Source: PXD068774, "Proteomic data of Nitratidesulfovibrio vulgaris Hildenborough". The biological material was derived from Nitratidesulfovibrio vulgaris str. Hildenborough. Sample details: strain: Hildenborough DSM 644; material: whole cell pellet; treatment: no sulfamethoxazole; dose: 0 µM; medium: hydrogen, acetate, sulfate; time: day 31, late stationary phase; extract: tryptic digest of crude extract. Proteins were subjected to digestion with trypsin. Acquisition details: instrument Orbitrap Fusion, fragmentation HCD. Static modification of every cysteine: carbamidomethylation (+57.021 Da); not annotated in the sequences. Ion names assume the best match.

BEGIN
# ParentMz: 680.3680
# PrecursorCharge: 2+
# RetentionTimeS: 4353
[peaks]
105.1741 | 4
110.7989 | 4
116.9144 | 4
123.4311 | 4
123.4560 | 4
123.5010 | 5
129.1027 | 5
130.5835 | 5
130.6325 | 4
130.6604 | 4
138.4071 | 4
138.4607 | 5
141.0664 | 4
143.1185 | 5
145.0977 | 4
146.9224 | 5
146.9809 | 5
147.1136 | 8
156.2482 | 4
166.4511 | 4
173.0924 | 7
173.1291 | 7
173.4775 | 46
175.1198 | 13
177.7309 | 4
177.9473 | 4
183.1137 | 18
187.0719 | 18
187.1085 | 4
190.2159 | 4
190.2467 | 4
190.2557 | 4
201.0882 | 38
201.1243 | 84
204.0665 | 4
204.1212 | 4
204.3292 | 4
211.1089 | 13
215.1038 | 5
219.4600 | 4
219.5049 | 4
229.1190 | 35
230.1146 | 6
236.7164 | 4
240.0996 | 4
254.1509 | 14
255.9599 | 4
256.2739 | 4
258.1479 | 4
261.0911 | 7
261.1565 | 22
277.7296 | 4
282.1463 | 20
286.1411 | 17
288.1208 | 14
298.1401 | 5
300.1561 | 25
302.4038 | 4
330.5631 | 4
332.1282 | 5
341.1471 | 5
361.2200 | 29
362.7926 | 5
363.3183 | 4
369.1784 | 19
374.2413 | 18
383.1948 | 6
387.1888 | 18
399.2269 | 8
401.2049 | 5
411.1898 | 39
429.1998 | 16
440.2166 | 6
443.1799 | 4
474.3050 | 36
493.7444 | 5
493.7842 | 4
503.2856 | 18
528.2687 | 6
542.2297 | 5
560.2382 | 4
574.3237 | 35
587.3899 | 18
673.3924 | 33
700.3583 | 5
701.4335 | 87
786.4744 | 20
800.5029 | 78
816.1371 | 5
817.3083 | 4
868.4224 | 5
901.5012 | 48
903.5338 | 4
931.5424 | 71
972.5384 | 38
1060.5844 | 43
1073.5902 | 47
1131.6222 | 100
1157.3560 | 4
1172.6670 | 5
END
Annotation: y1 +R at 175.1198 | y3 +SV at 361.2200 | y4 +I at 474.3050 | y5 +I at 587.3899 | y6 +N at 701.4335 | y7 +V at 800.5029 | y8 +M at 931.5424 | y9 +E at 1060.5844 | y10 +A at 1131.6222 | b2 +EV at 229.1190 | b3 +A at 300.1561 | b4 +E at 429.1998 | b5 +M at 560.2382 | b2-18 at 211.1089 | b3-18 at 282.1463 | b4-18 at 411.1898 | b5-18 at 542.2297 | b8-18 at 868.4224 | a2 at 201.1243 | a4 at 401.2049 | int(AE-28) at 173.0924 | int(SV) at 187.1085 | int(AE) at 201.0882 | int(EM) at 261.0911 | int(AEM) at 332.1282
Plausible peptides:
* EVAEMVNIISVR (confidence 0.99)
PTMs: none
Formula: C58H102N16O19S
Monoisotopic mass: 1358.7228 Da
Error: -1.0 ppm
Explained intensity: 53%
Cleavages seen: 9 of 11
Taxon: Nitratidesulfovibrio vulgaris
Observed mass: 1358.721 Da
Order not fixed by the main ion series: E1-V2, S10-V11
Likely co-fragmented peptide: ADVTADIVAELNK/2 at m/z 679.86, with y1 at 147.1136 | b2 at 187.0719 | y2 at 261.1565 | b3 at 286.1411 | y3 at 374.2413 | b4 at 387.1888 | y4 at 503.2856 | y5 at 574.3237 | y6 at 673.3924 | y7 at 786.4744 | y8 at 901.5012 | y9 at 972.5384 | y10 at 1073.5902